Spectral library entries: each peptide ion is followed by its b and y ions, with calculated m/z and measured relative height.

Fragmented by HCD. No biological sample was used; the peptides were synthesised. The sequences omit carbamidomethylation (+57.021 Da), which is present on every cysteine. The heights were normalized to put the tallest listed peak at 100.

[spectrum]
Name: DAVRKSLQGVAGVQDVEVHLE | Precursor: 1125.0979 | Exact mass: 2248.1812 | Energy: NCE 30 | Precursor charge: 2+
(398.203,38) "y3"
(442.241,2) "b4"
(497.272,11) "y4"
(570.336,2) "b5"
(626.314,7) "y5"
(725.383,11) "y6"
(762.910,8) "b15++"
(770.452,4) "b7"
(812.444,3) "b16++"
(840.410,3) "y7"
(840.434,3) "y16++"
(876.966,14) "b17++"
(898.510,4) "b8"
(926.500,11) "b18++"
(968.468,4) "y8"
(995.029,57) "b19++"
(1051.571,40) "b20++"
(1054.600,5) "b10"
(1067.584,14) "y20++"
(1124.558,100) "y10"
(1195.595,3) "y11"
(1281.727,4) "b13"
(1351.685,2) "y13"
(1409.786,2) "b14"
(1524.813,3) "b15"

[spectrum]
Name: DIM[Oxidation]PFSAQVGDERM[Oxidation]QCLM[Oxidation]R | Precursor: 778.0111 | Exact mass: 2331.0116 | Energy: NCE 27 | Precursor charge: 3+
(175.119,5) "y1"
(229.118,15) "b2"
(376.154,19) "b3"
(578.257,5) "y8++"
(664.281,4) "y10++"
(713.815,3) "y11++"
(813.363,7) "y13++"
(856.879,17) "y14++"
(930.414,11) "y15++"
(978.940,100) "y16++"
(1052.458,10) "y17++"

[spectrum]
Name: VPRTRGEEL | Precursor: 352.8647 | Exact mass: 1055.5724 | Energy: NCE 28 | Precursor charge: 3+
(132.102,17) "y1"
(197.128,3) "b2"
(305.693,3) "b5++"
(334.204,3) "b6++"
(353.230,1) "b3"
(398.725,49) "b7++"
(430.733,2) "y7++"
(463.246,96) "b8++"
(479.259,100) "y8++"
(704.357,1) "y6"
(796.442,1) "b7"

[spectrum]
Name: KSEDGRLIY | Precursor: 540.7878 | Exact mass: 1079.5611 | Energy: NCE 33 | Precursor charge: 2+
(182.081,8) "y1"
(216.134,4) "b2"
(295.165,2) "y2"
(337.167,3) "b6++"
(345.177,1) "b3"
(393.709,6) "b7++"
(450.251,13) "b8++"
(460.204,4) "b4"
(564.350,1) "y4"
(621.372,33) "y5"
(673.326,1) "b6"
(736.399,17) "y6"
(786.410,2) "b7"
(865.441,30) "y7"
(899.495,2) "b8"
(952.473,100) "y8"

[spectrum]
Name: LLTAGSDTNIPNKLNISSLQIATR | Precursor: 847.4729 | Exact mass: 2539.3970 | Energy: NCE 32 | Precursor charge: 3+
(175.119,16) "y1"
(227.175,81) "b2"
(276.167,9) "y2"
(328.223,33) "b3"
(347.204,22) "y3"
(399.260,4) "b4"
(456.282,3) "b5"
(460.288,17) "y4"
(588.346,17) "y5"
(658.341,3) "b7"
(672.404,8) "y12++"
(701.430,11) "y6"
(729.425,6) "y13++"
(777.952,93) "y14++"
(788.462,29) "y7"
(834.494,13) "y15++"
(873.431,6) "b9"
(875.495,94) "y8"
(891.515,5) "y16++"
(942.039,20) "y17++"
(986.515,17) "b10"
(988.579,28) "y9"
(999.553,12) "y18++"
(1043.069,14) "y19++"
(1071.579,45) "y20++"
(1102.621,54) "y10"
(1107.098,28) "y21++"
(1157.622,53) "y22++"
(1214.164,6) "y23++"
(1215.706,36) "y11"
(1343.801,6) "y12"
(1457.844,7) "y13"
(1554.896,100) "y14"

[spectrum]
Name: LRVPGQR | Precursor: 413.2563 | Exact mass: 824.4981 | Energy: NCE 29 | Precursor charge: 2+
(175.119,48) "y1"
(229.130,4) "y4++"
(262.171,2) "b5++"
(270.192,36) "b2"
(278.664,3) "y5++"
(303.178,2) "y2"
(326.200,2) "b6++"
(356.714,13) "y6++"
(360.199,6) "y3"
(369.261,26) "b3"
(457.252,100) "y4"
(466.314,2) "b4"
(523.335,22) "b5"
(556.320,76) "y5"
(651.394,40) "b6"

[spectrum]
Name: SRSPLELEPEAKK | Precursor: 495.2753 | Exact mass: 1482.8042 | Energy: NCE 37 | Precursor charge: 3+
(147.113,8) "y1"
(166.090,1) "b3++"
(214.616,5) "b4++"
(244.140,7) "b2"
(271.158,2) "b5++"
(275.208,12) "y2"
(286.674,19) "y5++"
(331.172,21) "b3"
(335.680,6) "b6++"
(346.245,22) "y3"
(392.222,1) "b7++"
(407.737,1) "y7++"
(428.225,3) "b4"
(456.743,1) "b8++"
(475.287,9) "y4"
(541.309,39) "b5"
(572.340,67) "y5"
(670.352,100) "b6"
(701.383,6) "y6"
(783.436,21) "b7"
(814.467,5) "y7"
(912.479,7) "b8"
(943.509,2) "y8"
(1056.594,1) "y9"
(1138.574,1) "b10"